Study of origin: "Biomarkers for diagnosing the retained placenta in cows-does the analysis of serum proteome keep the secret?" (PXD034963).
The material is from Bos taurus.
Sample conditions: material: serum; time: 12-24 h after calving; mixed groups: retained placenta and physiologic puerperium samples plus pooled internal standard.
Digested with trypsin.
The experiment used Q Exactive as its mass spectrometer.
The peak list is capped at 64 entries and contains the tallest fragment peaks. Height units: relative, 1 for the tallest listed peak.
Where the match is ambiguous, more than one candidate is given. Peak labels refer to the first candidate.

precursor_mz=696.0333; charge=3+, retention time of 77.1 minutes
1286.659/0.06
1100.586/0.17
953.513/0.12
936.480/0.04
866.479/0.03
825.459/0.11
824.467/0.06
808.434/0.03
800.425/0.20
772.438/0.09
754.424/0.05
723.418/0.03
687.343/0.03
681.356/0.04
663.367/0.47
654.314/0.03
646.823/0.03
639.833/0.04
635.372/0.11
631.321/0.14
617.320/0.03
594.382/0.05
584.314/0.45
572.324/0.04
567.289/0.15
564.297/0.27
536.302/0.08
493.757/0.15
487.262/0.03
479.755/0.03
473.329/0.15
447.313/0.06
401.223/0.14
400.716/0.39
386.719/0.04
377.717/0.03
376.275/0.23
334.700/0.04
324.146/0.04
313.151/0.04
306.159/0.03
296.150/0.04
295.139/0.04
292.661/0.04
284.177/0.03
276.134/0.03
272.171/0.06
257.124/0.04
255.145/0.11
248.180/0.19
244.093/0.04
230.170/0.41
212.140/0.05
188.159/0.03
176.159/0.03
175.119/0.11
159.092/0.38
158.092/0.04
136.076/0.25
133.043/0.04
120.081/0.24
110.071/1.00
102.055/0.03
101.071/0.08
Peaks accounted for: y1+ = 175.119 | y2+ = 272.171 | y5+ = 487.262 | y6+ = 584.314 | y6++ = 292.661 | y8+ = 825.459 | y9+ = 953.513 | y10+ = 1100.586 | y11+ = 1286.659 | b3+ = 564.297 | b4+ = 663.367 | b5+ = 800.425 | b5++ = 400.716 | b6++ = 493.757 | b7++ = 567.289 | b8++ = 631.321 | y1-NH3+ = 158.092 | y2-NH3+ = 255.145 | y8-NH3+ = 808.434 | a3+ = 536.302 | a4+ = 635.372 | int. QQ = 257.124 | int. FQ = 276.134 | int. HW-CO = 296.150 | int. PGSA = 313.151 | int. HW = 324.146 | immonium Q = 101.071 | immonium H = 110.071 | immonium F = 120.081 | immonium Y = 136.076 | immonium W = 159.092 | intact tag = 230.170
Best match: [TMT6plex]-GNYVHWFQQIPGSAPR [0.75]; something unlisted [0.25]
Observed mass: 2085.078 Da